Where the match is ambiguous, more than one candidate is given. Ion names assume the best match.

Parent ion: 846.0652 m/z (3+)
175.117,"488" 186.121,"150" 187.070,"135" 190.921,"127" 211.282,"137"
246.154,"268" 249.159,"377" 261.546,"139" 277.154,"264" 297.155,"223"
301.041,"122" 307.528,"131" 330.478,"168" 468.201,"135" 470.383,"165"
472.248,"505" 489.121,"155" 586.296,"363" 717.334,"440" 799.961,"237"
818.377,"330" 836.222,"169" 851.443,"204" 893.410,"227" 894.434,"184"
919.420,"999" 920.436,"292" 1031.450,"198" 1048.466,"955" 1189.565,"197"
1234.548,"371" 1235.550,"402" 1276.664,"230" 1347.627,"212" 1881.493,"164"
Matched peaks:
* 175.117 = y1
* 246.154 = y2
* 472.248 = y4
* 586.296 = y5
* 717.334 = y6
* 818.377 = y7
* 919.420 = y8
* 1048.466 = y9
* 1234.548 = y10
* 1347.627 = y11
* 893.410 = b8
* 1189.565 = b11
* 1031.450 = y9-17
* 186.121 = internal KG
* 187.070 = internal GE
* 297.155 = internal PAQ
* 1235.550 = y10 13C
Peptide matches:
1. YKGLGEMNPAQLWETTMNPEAR 0.99
Monoisotopic mass: 2535.1886 Da
Precursor error: -5.9 ppm
Intensity explained: 66%
Bond coverage: 11 of 21
Order not fixed by the main ion series: Y1-N8, P9-Q11, P19-E20

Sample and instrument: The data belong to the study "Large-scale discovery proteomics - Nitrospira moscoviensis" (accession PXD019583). The sample was taken from Nitrospira moscoviensis. The sample: run type: fraction series; strain: M-1; genome: NZ_CP011801.1; material: cells; medium: NOB mineral salts medium with nitrite; setting: membrane bioreactor, steady state; extract: soluble protein fraction, high pH reversed-phase fractionated; fraction: high pH fraction 7. Digested with trypsin. Which instrument? Q Exactive.